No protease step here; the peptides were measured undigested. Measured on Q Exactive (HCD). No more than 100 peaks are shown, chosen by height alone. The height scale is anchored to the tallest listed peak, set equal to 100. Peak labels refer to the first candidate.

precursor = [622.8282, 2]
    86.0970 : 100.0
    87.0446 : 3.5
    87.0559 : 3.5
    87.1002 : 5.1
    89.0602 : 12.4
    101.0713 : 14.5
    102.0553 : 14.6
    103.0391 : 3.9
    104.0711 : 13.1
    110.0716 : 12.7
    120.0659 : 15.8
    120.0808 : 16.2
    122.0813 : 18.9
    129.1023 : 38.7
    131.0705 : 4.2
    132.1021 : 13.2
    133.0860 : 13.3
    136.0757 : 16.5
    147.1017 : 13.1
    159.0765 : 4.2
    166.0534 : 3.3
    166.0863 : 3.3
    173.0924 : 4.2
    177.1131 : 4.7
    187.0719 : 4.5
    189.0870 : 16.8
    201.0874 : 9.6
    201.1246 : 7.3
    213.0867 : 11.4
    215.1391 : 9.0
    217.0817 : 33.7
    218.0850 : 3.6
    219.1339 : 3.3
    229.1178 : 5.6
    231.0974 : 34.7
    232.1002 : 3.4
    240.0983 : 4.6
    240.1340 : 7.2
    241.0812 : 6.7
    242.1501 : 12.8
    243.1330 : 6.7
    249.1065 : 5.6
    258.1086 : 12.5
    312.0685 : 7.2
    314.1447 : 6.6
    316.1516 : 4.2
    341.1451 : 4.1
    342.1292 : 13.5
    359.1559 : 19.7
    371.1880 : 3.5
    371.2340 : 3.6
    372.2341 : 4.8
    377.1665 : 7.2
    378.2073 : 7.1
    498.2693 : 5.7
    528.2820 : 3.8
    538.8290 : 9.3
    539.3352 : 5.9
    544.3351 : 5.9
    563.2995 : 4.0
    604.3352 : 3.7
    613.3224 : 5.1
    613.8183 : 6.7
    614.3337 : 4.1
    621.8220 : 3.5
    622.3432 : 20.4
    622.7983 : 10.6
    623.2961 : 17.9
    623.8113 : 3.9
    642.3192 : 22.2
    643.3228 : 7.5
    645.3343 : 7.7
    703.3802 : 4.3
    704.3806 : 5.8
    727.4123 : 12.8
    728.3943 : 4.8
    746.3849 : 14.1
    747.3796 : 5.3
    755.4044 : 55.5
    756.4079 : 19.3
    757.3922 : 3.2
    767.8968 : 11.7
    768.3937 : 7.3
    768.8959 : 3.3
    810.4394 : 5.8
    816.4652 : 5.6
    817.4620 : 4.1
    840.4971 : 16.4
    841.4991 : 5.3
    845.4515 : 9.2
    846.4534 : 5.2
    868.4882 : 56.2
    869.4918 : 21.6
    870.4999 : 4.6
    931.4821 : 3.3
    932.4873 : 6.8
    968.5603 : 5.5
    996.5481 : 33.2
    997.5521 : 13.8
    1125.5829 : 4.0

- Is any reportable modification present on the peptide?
  No modifications to list.

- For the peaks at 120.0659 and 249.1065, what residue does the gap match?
  The two peaks differ by 129.0406; this matches glutamate (E), residue mass 129.0426.

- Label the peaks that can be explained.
  * 120.0659 = y(1)+
* 249.1065 = y(2)+
* 377.1665 = y(3)+
* 528.2820 = b(4)+
* 642.3192 = b(5)+
* 755.4044 = b(6)+
* 378.2073 = b(6)++
* 868.4882 = b(7)+
* 996.5481 = b(8)+
* 1125.5829 = b(9)+
* 563.2995 = b(9)++
* 102.0553 = y(1)-H2O+
* 231.0974 = y(2)-H2O+
* 359.1559 = y(3)-H2O+
* 371.2340 = a(3)+
* 727.4123 = a(6)+
* 840.4971 = a(7)+
* 613.8183 = prec-H2O++
* 86.0970 = L/I immonium
* 87.0559 = N immonium
* 101.0713 = Q immonium
* 87.1002 = L/I immonium iso1
* 232.1002 = y(2)-H2O+ iso1
* 643.3228 = b(5)+ iso1
* 756.4079 = b(6)+ iso1
* 841.4991 = a(7)+ iso1
* 869.4918 = b(7)+ iso1
* 870.4999 = b(7)+ iso2
* 997.5521 = b(8)+ iso1

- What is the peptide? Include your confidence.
  RELENIIQET
Match confidence: 99%
Not ruled out: none

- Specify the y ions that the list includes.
  y1, y2 and y3.

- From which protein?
  Protein OS-9 (OS9, Q13438), residues 462 to 471.